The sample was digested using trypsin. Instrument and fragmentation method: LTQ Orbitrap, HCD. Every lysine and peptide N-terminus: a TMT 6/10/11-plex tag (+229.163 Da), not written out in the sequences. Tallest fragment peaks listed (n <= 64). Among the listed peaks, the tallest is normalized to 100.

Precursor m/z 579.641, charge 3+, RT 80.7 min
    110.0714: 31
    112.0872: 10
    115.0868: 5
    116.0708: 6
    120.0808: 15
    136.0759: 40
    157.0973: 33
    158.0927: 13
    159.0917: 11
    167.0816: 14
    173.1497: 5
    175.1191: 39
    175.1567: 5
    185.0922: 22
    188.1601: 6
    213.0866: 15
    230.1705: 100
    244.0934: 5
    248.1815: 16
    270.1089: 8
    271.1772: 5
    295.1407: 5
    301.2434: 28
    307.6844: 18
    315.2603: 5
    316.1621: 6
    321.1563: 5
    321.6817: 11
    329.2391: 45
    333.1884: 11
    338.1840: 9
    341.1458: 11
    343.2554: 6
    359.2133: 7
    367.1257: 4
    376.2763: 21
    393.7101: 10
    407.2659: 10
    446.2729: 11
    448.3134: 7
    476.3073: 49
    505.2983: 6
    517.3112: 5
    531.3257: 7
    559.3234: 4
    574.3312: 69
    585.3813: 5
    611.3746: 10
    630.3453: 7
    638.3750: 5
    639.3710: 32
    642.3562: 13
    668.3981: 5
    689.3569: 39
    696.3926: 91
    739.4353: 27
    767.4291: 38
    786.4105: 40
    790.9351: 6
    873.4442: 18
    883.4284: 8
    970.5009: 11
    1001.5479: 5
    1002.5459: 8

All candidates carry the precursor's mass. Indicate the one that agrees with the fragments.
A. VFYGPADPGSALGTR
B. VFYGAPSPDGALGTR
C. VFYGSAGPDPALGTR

B
Matched b and y ions: 9 for A, 15 for B and 9 for C.

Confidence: probable
Fragment matches: 175.1191 = y1 | 333.1884 = y3 | 446.2729 = y4 | 517.3112 = y5 | 574.3312 = y6 | 689.3569 = y7 | 786.4105 = y8 | 393.7101 = y8++ | 873.4442 = y9 | 970.5009 = y10 | 329.2391 = b1 | 476.3073 = b2 | 639.3710 = b3 | 696.3926 = b4 | 767.4291 = b5 | 158.0927 = y1-NH3 | 316.1621 = y3-NH3 | 301.2434 = a1 | 448.3134 = a2 | 611.3746 = a3 | 668.3981 = a4 | 739.4353 = a5 | 157.0973 = int. PS-CO | 167.0816 = int. PS-H2O | 185.0922 = int. PS | 213.0866 = int. PD | 244.0934 = int. DGA | 270.1089 = int. PDG | 341.1458 = int. PDGA | 112.0872 = Imm-R-NH3 | 120.0808 = Imm-F | 136.0759 = Imm-Y | 230.1705 = whole tag